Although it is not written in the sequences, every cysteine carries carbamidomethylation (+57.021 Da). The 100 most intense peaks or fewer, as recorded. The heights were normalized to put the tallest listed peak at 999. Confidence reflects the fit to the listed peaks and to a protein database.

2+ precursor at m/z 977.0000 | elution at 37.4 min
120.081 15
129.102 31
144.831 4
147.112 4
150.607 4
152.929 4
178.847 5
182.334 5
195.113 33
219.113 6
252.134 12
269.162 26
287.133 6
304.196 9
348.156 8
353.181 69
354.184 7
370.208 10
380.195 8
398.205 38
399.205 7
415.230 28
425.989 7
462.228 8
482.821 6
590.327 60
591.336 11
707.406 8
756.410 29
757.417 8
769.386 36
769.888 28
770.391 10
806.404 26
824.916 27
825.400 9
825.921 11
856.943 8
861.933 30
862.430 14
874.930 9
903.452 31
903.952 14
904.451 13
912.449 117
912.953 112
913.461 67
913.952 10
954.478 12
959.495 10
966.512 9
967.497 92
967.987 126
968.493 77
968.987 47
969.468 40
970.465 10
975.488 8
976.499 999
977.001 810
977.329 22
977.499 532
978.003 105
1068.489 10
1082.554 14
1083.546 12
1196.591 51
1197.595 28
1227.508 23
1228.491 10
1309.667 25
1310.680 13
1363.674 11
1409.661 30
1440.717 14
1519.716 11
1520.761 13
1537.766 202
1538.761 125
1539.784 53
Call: KTGQPMINLYTDRETGK isolated at M+1 (prob. 90%)
Explained intensity: 90%
Cleavages seen: 12 of 16
Protein match: RNA-binding protein FUS (FUS, P35637)
Species: Homo sapiens
Measured neutral mass: 1951.985 Da (M+1 peak)
Peaks accounted for:
129.102 → y1-18
147.112 → y1
269.162 → b3-18
287.133 → TGQ internal
398.205 → b4-17
399.205 → b4-17 iso1
415.230 → b4
590.327 → y5
591.336 → y5 iso1
756.410 → b7
757.417 → b7 iso1
769.386 → y13(2+)
769.888 → y13(2+) iso1
770.391 → y13(2+) iso2
806.404 → y7
824.916 → y14-17(2+)
861.933 → y15(2+)
862.430 → y15(2+) iso1
874.930 → b15(2+)
903.452 → b16(2+)
903.952 → b16(2+) iso1
904.451 → b16(2+) iso2
912.449 → y16(2+)
912.953 → y16(2+) iso1
913.461 → y16(2+) iso2
966.512 → b9-17
967.497 → precursor-18(2+)
967.987 → precursor-17(2+)
968.493 → precursor-17(2+) iso1
968.987 → precursor-17(2+) iso2
969.468 → y8
970.465 → y8 iso1
976.499 → precursor(2+)
977.001 → precursor(2+) iso1
977.499 → precursor(2+) iso2
978.003 → precursor(2+) iso3
1082.554 → y9
1196.591 → y10
1197.595 → y10 iso1
1309.667 → y11
1310.680 → y11 iso1
1440.717 → y12
1520.761 → y13-17
1537.766 → y13
1538.761 → y13 iso1

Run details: The sample was taken from Homo sapiens. The peptides result from digestion with trypsin. Peptides were fragmented with HCD.